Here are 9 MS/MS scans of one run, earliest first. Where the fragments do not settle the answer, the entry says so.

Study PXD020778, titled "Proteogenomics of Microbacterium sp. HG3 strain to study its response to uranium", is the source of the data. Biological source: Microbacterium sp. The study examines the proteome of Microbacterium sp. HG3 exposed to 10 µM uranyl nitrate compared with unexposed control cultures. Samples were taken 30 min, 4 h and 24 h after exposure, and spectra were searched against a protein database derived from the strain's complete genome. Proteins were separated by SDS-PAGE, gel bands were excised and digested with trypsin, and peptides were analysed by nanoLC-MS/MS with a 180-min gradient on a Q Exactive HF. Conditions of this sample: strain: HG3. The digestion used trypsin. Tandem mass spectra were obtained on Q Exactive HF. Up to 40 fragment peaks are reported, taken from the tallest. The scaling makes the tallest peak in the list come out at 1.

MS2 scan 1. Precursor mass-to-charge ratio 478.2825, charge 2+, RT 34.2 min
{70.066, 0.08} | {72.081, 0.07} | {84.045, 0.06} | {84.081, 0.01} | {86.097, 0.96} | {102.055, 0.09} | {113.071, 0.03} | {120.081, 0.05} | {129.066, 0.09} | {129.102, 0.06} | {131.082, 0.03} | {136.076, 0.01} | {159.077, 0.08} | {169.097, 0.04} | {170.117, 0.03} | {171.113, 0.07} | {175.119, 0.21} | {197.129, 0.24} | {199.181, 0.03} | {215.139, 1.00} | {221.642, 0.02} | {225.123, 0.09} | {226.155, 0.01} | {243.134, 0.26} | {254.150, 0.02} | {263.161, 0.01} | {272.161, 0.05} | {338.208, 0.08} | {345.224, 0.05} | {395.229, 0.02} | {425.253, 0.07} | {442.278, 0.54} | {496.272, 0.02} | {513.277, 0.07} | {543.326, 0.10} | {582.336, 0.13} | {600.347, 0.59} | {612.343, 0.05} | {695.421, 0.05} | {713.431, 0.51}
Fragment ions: y1+ (175.119), y3+ (345.224), y4+ (442.278), y4++ (221.642), y5+ (543.326), y6+ (600.347), y7+ (713.431), b2+ (243.134), y4-NH3+ (425.253), y5-H2O++ (263.161), y6-H2O+ (582.336), y7-H2O+ (695.421), b2-H2O+ (225.123), b3-H2O+ (338.208), b4-H2O+ (395.229), a1+ (102.055), a2+ (215.139), int. GT-CO (131.082), int. GT (159.077), int. PA (169.097), int. LG (171.113), int. LGT-H2O (254.150), int. LGT (272.161), Imm-P (70.066), Imm-V (72.081), Imm-E-H2O (84.045), Imm-L/I (86.097)
Rank 1: EILGTPAVR
Estimated confidence: almost certain, 99%
Elemental formula: C42H74N12O13 | Cleavages seen: 6 of 8

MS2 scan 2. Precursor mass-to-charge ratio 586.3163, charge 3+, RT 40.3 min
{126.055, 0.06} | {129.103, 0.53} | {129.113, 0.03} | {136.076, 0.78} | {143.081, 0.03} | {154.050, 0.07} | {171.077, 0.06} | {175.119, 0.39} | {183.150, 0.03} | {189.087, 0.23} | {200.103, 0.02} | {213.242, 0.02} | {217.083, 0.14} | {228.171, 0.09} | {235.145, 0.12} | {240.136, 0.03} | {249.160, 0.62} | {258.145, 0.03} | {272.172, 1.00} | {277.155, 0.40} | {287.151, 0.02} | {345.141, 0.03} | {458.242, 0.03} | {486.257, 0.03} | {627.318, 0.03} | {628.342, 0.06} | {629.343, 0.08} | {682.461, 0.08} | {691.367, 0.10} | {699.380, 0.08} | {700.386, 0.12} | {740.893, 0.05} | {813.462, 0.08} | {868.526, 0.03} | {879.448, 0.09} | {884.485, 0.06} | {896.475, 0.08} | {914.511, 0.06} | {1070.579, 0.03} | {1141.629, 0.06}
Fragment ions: y1+ (175.119), y7+ (896.475), y10++ (627.318), y11++ (691.367), y12++ (740.893), b2+ (277.155), y7-NH3+ (879.448), a2+ (249.160), int. VK (228.171), int. KE-H2O (240.136), int. KE (258.145), int. VKEE (486.257), Imm-R (129.113), Imm-Y (136.076)
Rank 1: LYVKEEVPFYTGRR
Estimated confidence: highly likely, 90%
Elemental formula: C82H125N21O22 | Cleavages seen: 5 of 13

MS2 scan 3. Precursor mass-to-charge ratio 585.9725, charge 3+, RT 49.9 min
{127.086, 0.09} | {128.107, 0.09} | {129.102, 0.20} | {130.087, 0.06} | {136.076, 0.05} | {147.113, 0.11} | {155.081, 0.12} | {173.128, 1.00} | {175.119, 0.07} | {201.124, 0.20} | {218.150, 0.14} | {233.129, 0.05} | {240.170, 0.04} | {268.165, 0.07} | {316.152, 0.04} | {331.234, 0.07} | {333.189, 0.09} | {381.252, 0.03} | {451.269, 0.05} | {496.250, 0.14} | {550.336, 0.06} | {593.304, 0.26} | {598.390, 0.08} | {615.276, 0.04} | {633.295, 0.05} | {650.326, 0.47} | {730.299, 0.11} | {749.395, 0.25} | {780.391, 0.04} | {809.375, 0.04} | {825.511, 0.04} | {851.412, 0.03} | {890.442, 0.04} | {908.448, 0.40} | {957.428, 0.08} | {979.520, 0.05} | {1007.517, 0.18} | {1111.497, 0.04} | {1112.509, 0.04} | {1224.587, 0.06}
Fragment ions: y1+ (175.119), y3+ (333.189), y4+ (496.250), y5+ (593.304), y6+ (650.326), y7+ (749.395), b2+ (201.124), b4+ (451.269), b5+ (550.336), b7+ (780.391), b9+ (908.448), b10+ (1007.517), y6-NH3+ (633.295), b9-H2O+ (890.442), a2+ (173.128), a10+ (979.520), int. GP-CO (127.086), int. GP (155.081), Imm-Y (136.076)
Rank 1: VTLHVDDAGVVGPYASR
Estimated confidence: almost certain, 99%
Elemental formula: C77H122N22O25 | Cleavages seen: 11 of 16

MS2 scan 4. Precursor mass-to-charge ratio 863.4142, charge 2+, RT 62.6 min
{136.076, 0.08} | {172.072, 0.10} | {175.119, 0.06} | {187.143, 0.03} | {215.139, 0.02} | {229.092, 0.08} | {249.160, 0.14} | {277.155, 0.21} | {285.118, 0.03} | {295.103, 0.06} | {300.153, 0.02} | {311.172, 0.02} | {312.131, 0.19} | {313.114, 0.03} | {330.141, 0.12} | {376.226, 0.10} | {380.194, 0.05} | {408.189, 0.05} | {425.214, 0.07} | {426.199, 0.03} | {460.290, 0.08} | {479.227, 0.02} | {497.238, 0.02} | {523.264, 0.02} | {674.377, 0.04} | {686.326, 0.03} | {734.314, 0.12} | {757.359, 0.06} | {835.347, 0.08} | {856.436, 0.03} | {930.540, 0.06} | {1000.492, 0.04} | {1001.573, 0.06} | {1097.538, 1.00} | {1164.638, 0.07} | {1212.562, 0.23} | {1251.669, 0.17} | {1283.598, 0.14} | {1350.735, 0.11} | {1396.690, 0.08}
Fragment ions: y1+ (175.119), y4+ (523.264), y5+ (686.326), y6+ (757.359), y7+ (856.436), y9+ (1000.492), y10+ (1097.538), y11+ (1212.562), y12+ (1283.598), y13+ (1396.690), b2+ (172.072), b3+ (229.092), b4+ (330.141), b4-H2O+ (312.131), b4-NH3+ (313.114), b5-H2O+ (425.214), b5-NH3+ (426.199), b6-NH3+ (497.238), int. TL-CO (187.143), int. TL (215.139), int. LAD (300.153), Imm-Y (136.076)
Rank 1: NGGTLADPGSVAYNFSR
Estimated confidence: almost certain, 99%
Elemental formula: C74H112N22O26 | Cleavages seen: 12 of 16

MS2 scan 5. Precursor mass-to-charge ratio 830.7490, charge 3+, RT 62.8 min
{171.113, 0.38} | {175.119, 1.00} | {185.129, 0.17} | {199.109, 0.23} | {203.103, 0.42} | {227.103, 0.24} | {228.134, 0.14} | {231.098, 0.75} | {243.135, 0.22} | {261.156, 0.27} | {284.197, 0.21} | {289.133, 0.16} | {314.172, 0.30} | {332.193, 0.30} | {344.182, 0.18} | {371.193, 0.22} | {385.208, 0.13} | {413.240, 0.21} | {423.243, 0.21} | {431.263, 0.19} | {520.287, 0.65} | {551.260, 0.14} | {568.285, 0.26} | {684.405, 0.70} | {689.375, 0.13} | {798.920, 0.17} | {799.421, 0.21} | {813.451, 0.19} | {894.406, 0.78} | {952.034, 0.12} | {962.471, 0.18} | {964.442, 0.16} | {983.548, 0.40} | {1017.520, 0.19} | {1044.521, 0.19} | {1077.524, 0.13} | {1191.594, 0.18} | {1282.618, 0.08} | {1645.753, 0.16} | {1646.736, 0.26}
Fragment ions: y1+ (175.119), y6+ (689.375), y7++ (423.243), y14++ (798.920), b2+ (227.103), b5+ (568.285), b8+ (894.406), b12+ (1282.618), b15+ (1645.753), y2-NH3+ (289.133), y9-NH3+ (1044.521), y10-NH3+ (1191.594), b5-NH3+ (551.260), a2+ (199.109), y14++ isotope (799.421)
Rank 1: PENARPNDGFALFTDRNVVAMR
Estimated confidence: highly likely, 90%
Elemental formula: C107H168N34O33S | Cleavages seen: 7 of 21 | Source protein: Threonine--tRNA ligase (thrS, A0AAD3X8C7)

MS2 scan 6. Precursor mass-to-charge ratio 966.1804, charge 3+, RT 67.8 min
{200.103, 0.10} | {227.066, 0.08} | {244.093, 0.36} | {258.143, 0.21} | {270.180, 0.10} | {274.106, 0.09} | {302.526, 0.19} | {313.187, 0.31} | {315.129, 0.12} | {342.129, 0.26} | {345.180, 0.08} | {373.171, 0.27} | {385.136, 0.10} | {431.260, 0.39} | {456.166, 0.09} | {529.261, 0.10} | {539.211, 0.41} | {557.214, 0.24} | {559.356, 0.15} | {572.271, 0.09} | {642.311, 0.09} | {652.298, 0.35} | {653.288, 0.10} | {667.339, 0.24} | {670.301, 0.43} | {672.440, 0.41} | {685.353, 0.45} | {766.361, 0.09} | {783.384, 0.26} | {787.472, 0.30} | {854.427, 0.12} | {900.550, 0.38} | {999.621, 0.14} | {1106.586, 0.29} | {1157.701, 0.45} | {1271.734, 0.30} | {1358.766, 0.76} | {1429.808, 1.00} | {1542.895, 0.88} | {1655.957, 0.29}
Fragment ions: y5+ (431.260), y6+ (559.356), y7+ (672.440), y8+ (787.472), y9+ (900.550), y10+ (999.621), y12+ (1157.701), y13+ (1271.734), y14+ (1358.766), y15+ (1429.808), y16+ (1542.895), y17+ (1655.957), y22++ (1106.586), b3+ (313.187), b5+ (529.261), b7+ (685.353), b7-H2O+ (667.339), int. AQ (200.103), int. QD (244.093), int. TGV (258.143), int. DTG (274.106), int. AQD (315.129), int. PED (342.129), int. DTGV (373.171), int. PEDNTI (670.301)
Rank 1: LAQDTGVPEDNTIIASNGTVIDLKGGVAK
Estimated confidence: almost certain, 99%
Elemental formula: C124H210N34O45 | Cleavages seen: 15 of 28

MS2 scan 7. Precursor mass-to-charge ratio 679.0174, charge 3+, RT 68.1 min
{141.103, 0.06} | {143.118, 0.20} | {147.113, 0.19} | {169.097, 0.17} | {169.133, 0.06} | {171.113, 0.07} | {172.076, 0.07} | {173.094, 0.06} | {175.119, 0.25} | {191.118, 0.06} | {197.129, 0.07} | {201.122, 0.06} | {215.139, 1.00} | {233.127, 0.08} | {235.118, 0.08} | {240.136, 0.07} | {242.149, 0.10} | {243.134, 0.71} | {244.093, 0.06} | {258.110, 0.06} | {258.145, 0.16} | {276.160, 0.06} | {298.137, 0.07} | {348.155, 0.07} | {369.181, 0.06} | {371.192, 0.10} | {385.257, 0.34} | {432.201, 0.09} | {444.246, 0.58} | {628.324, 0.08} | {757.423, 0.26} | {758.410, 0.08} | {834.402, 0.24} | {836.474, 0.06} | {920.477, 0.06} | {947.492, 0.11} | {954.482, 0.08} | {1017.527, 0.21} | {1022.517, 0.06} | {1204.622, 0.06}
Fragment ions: y1+ (147.113), y2+ (276.160), y4+ (444.246), y8+ (834.402), y9+ (947.492), y11+ (1204.622), b2+ (243.134), b4+ (371.192), y2-H2O+ (258.145), a2+ (215.139), int. PA-CO (141.103), int. GL-CO (143.118), int. PA (169.097), int. GL (171.113), int. LS (201.122), int. AGL (242.149), int. EAG (258.110), int. FAE (348.155)
Rank 1: IEAGLFAEEKLSAMTPAEK
Estimated confidence: highly likely, 90%
Elemental formula: C90H147N21O30S | Cleavages seen: 8 of 18

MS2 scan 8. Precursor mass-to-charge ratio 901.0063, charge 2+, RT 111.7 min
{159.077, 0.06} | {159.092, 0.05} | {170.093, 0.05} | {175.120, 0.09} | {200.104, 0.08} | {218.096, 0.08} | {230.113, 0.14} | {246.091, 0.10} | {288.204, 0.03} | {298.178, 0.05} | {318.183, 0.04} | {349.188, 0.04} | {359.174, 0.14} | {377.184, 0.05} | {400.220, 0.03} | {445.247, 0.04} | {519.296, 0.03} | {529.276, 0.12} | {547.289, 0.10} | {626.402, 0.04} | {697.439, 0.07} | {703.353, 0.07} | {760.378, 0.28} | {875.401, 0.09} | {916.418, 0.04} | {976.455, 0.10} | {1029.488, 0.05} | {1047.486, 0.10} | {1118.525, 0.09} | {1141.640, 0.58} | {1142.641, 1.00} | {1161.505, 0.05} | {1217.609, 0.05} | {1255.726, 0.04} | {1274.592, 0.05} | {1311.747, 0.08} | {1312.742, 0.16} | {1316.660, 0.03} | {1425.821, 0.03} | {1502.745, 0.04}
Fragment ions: y1+ (175.120), y2+ (288.204), y6+ (626.402), y7+ (697.439), y11+ (1141.640), y13+ (1311.747), b2+ (159.077), b3+ (230.113), b4+ (377.184), b6+ (547.289), b4-H2O+ (359.174), b6-H2O+ (529.276), a4+ (349.188), a6+ (519.296), int. FLG (318.183)
Rank 1: SAAFLGIPFAEAPIGALR
Estimated confidence: almost certain, 99%
Elemental formula: C85H133N21O22 | Cleavages seen: 10 of 17
Looks chimeric with: NMITGAAQMDGAILVVAATDGPMAQTR/3 at m/z 901.78, with b2+ (246.091), y6+ (703.353), y7+ (760.378), y9+ (976.455), y10+ (1047.486), y11+ (1118.525), b12+ (1161.505), b13+ (1274.592), y13+ (1316.660)

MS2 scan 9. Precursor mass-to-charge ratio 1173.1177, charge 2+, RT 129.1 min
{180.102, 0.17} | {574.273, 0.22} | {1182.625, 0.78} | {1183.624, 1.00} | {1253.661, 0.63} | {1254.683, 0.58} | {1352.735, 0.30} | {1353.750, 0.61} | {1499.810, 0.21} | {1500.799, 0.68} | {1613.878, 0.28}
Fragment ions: y5+ (574.273), y11+ (1182.625), y12+ (1253.661), y13+ (1352.735), y14+ (1499.810), y11+ isotope (1183.624)
Rank 1: GADVGVYALFVAPVVEALPAAC[Carbamidomethyl]R
Estimated confidence: about even, 60%